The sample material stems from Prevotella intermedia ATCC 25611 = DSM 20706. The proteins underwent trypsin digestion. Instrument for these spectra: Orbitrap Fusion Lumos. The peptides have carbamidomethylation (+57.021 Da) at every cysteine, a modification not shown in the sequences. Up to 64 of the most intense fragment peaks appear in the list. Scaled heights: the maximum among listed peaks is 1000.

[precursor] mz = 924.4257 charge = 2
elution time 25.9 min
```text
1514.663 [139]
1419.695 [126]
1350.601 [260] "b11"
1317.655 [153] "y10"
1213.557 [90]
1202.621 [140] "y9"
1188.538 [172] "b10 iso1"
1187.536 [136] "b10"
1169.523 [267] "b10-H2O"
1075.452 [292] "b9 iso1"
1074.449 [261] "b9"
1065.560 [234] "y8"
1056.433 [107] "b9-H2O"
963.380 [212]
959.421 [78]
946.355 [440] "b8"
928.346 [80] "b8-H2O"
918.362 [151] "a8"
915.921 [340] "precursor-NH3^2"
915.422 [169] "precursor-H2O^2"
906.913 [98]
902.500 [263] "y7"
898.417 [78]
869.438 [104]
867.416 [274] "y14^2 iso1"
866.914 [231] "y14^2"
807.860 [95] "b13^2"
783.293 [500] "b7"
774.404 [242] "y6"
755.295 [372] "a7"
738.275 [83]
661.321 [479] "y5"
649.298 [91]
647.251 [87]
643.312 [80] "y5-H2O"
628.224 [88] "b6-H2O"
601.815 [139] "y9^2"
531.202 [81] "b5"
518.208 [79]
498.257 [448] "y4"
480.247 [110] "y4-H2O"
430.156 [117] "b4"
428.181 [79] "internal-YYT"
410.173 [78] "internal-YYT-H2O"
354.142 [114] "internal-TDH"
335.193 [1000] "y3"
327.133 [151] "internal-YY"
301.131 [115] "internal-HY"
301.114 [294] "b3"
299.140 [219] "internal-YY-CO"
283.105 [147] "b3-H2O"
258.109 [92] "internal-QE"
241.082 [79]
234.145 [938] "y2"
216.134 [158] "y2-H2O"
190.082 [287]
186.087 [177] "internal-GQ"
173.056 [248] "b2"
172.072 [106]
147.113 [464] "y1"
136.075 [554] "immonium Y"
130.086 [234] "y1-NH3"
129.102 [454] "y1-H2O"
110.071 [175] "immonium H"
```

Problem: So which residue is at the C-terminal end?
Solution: Lysine [K].

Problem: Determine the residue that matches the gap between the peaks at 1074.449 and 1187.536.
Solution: The step is 113.087; leucine or isoleucine (L/I) has residue mass 113.084 and matches it.

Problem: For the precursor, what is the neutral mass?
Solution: The neutral mass is 1846.837 Da, from (m/z − 1.00728) × 2.

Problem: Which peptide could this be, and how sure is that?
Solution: {"DGQETDHYKIYYTSK": 0.99}

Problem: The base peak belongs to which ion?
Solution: m/z 335.193 is assigned as y3, that is, the last 3 residues (TSK), charge 1+.

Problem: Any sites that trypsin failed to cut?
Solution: 1 missed, following K9.

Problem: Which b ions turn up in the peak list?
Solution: b2, b3, b4, b5, b7, b8, b9, b10, b11 and b13.